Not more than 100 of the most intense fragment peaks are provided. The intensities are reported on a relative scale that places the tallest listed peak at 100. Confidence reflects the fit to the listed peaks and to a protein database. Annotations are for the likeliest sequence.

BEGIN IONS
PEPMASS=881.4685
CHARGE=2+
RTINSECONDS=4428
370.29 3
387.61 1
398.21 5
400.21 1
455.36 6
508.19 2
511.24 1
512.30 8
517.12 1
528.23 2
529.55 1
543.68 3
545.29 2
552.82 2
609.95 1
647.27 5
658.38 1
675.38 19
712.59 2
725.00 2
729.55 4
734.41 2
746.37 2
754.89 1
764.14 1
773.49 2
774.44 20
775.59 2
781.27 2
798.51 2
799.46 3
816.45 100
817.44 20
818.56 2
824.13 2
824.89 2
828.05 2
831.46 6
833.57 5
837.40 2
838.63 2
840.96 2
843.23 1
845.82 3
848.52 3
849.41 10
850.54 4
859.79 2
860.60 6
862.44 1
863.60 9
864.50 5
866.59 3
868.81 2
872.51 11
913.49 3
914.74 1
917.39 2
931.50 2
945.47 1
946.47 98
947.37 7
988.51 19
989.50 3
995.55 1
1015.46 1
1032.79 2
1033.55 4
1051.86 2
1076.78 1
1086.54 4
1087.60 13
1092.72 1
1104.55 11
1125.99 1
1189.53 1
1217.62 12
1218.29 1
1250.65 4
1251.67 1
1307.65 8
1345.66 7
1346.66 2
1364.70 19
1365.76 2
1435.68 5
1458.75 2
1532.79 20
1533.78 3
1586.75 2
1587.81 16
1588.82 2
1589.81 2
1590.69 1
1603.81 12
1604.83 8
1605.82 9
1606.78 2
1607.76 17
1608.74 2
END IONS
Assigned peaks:
m/z 370.29: a2
m/z 398.21: b2
m/z 455.36: b3
m/z 512.30: b4
m/z 675.38: b5
m/z 729.55: y6
m/z 774.44: b6
m/z 775.59: b6 M+1
m/z 798.51: y7-18
m/z 799.46: y7-17
m/z 816.45: y7
m/z 817.44: y7 M+1
m/z 831.46: b7
m/z 872.51: precursor-18^2
m/z 913.49: y8-18
m/z 931.50: y8
m/z 946.47: b8
m/z 947.37: b8 M+1
m/z 988.51: y9
m/z 989.50: y9 M+1
m/z 1033.55: b9
m/z 1086.54: b10-18
m/z 1087.60: y10
m/z 1104.55: b10
m/z 1217.62: b11
m/z 1250.65: y11
m/z 1251.67: y11 M+1
m/z 1307.65: y12
m/z 1345.66: b12
m/z 1364.70: y13
m/z 1365.76: y13 M+1
m/z 1435.68: y14
m/z 1458.75: b13
m/z 1587.81: b14
m/z 1588.82: b14 M+1
Proposed sequence: [TMT6plex]-PAGGYVGDSALQLER
Probability correct: 99%
Alternatives: none found
Modifications: a TMT 6/10/11-plex tag on the N-terminus
Elemental formula: C74[13C]4H125N20[15N]O25
Monoisotopic mass: 1760.9260 Da
Precursor mass error: -2.0 ppm
Matched intensity: 69%
Bond coverage: 14 of 14
Observed mass: 1760.922 Da

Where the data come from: Species: Homo sapiens. Sample details: fraction: 18. The proteins were cleaved with trypsin. The spectra come from Orbitrap Fusion Lumos, and fragmentation was by CID. Fragment tolerance: 0.5 m/z.